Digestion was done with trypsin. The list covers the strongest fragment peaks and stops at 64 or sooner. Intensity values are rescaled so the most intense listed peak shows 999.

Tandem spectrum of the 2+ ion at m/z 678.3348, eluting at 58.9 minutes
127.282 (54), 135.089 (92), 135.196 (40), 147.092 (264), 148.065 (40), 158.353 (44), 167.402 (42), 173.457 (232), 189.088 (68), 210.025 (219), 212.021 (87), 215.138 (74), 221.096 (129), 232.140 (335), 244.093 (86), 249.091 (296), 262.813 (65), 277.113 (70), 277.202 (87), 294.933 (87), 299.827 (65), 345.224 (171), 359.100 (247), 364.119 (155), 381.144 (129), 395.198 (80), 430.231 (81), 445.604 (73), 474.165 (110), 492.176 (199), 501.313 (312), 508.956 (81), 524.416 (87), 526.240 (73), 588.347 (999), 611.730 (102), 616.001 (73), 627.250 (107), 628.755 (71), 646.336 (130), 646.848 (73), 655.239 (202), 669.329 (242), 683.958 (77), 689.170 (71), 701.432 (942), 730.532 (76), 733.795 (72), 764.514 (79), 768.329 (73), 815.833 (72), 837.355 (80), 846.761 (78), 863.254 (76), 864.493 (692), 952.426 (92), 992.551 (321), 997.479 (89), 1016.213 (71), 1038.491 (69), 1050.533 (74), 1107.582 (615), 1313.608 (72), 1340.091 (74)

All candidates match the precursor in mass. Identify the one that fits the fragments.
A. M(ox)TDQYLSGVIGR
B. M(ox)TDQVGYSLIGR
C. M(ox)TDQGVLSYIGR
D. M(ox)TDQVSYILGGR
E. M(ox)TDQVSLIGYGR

A.

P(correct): 99%
Fragment annotation: 232.140 is y2; 345.224 is y3; 501.313 is y5; 588.347 is y6; 701.432 is y7; 864.493 is y8; 992.551 is y9; 1107.582 is y10; 249.091 is b2; 364.119 is b3; 492.176 is b4; 655.239 is b5; 768.329 is b6; 474.165 is b4-H2O; 221.096 is a2; 646.336 is p-CH4SO^2; 669.329 is p-H2O^2; 244.093 is DQ internal